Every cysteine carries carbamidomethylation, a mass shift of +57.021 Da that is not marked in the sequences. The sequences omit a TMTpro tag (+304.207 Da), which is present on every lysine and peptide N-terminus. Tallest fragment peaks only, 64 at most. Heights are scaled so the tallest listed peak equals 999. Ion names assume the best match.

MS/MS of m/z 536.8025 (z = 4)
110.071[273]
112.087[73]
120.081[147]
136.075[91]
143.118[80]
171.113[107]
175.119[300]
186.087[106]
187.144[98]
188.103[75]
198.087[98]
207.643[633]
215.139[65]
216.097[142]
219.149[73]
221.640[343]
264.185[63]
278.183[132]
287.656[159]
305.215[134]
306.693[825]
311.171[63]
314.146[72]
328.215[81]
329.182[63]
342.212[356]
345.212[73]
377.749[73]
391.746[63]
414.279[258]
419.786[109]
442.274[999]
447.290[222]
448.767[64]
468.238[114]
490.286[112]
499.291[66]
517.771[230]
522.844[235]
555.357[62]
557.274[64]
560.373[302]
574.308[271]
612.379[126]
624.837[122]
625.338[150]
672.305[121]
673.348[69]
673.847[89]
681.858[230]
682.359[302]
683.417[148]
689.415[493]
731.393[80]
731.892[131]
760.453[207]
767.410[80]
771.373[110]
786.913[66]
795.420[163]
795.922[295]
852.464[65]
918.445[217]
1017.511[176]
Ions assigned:
110.07,imm(H)
112.09,imm(R-NH3)
120.08,imm(F)
143.12,int LG-CO
171.11,int LG
175.12,y1
187.14,int TI-CO
188.10,int NT-CO
198.09,int NT-H2O
215.14,int TI
216.10,int NT
221.64,b1++
278.18,b2++
287.66,y4++
305.22,whole tag
306.69,b3++
311.17,int NTI-H2O
329.18,int NTI
342.21,b4++
391.75,b5++
414.28,a1
442.27,b1
448.77,b6++
468.24,y7++
490.29,b7-H2O++
499.29,b7++
517.77,y8++
555.36,b2
557.27,y4-NH3
574.31,y4
612.38,b3
624.84,y10++
625.34,y10++ isotope
672.31,y5-NH3
673.35,y11-NH3++
673.85,y11-NH3++ isotope
681.86,y11++
682.36,y11++ isotope
683.42,b4
731.39,y12++
731.89,y12++ isotope
771.37,y6-NH3
786.91,y14-NH3++
795.42,y14++
795.92,y14++ isotope
918.45,y7-NH3
1017.51,y8-NH3
Plausible peptides:
* HLGAVNTIVFVDENRR - 99%
Mods: only the fixed ones; Chemical formula: C88[13C]7H155N27[15N]2O27; Monoisotopic mass: 2143.1823 Da; Precursor mass error: -0.6 ppm; Intensity explained: 74%; Cleavages seen: 11 of 15; Protein: Pre-mRNA-processing factor 17 (CDC40, O60508); Observed mass: 2143.181 Da

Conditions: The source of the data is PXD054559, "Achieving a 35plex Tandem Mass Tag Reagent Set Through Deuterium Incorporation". The sample comes from Homo sapiens. Experimental condition: material: cells. Digestion of the proteins employed trypsin. The spectra were recorded with HCD fragmentation.